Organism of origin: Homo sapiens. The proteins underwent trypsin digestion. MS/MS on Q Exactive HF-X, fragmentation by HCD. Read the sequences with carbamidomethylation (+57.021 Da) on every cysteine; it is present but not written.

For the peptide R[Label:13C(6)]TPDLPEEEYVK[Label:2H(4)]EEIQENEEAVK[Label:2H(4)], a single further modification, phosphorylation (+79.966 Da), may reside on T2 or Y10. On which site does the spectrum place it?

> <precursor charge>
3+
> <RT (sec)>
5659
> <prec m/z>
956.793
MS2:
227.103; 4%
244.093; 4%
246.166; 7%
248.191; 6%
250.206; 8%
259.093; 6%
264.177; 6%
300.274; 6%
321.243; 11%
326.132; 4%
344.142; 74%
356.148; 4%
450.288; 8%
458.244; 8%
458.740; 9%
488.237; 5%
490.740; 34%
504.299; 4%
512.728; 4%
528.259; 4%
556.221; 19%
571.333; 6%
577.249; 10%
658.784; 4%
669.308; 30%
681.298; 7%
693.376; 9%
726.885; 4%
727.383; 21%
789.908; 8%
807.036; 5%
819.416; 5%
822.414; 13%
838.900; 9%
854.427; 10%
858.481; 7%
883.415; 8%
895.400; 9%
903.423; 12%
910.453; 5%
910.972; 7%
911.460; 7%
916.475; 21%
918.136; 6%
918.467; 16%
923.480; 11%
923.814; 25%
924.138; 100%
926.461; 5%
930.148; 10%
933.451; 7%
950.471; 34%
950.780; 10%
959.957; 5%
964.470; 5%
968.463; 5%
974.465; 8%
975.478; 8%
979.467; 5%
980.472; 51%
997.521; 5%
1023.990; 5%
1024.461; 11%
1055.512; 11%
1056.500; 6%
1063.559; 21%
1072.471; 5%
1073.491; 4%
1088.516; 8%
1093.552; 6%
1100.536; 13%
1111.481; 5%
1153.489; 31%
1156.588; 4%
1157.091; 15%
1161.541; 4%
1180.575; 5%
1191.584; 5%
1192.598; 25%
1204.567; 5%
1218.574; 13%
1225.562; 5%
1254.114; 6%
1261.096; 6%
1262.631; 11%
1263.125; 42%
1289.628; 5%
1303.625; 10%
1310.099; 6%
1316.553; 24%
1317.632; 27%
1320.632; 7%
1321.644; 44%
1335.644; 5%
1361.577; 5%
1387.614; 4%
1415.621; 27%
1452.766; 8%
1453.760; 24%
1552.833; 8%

The modified site is T2, giving R[Label:13C(6)]T[Phospho]PDLPEEEYVK[Label:2H(4)]EEIQENEEAVK[Label:2H(4)]. Judged by b(2) at 344.142, b(9) at 1153.489 and y(21)(2+) at 1263.125, the fit is to T2 and not to Y10.

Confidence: 99%
Annotation: PE internal at 227.103 | EN internal at 244.093 | b(2)-98 at 246.166 | y(2) at 250.206 | EE internal at 259.093 | y(3) at 321.243 | b(2)-18 at 326.132 | b(2) at 344.142 | PEE internal at 356.148 | y(4) at 450.288 | b(4)-98 at 458.244 | K[Label:2H(4)]EEI internal at 504.299 | b(8)(2+) at 512.728 | b(9)-98(2+) at 528.259 | b(4) at 556.221 | b(5)-98 at 571.333 | b(9)(2+) at 577.249 | b(10)(2+) at 658.784 | b(5) at 669.308 | y(6) at 693.376 | y(12)(2+) at 727.383 | b(13)-98(2+) at 789.908 | y(7) at 822.414 | b(13)(2+) at 838.900 | b(14)-98(2+) at 854.427 | b(7) at 895.400 | b(14)(2+) at 903.423 | b(15)-98(2+) at 910.972 | p-98(3+) at 924.138 | b(8)-98 at 926.461 | y(8)-17 at 933.451 | y(8) at 950.471 | p-18(3+) at 950.780 | b(15)(2+) at 959.957 | b(16)(2+) at 1023.990 | b(8) at 1024.461 | b(9)-98 at 1055.512 | y(9) at 1063.559 | b(17)(2+) at 1088.516 | y(18)(2+) at 1100.536 | b(9) at 1153.489 | y(19)(2+) at 1157.091 | y(10) at 1192.598 | b(10)-98 at 1218.574 | y(21)-18(2+) at 1254.114 | b(21)-98(2+) at 1261.096 | y(21)(2+) at 1263.125 | y(11)-18 at 1303.625 | b(21)(2+) at 1310.099 | b(10) at 1316.553 | b(11)-98 at 1317.632 | y(11) at 1321.644 | b(11) at 1415.621 | y(12) at 1453.760 | y(13) at 1552.833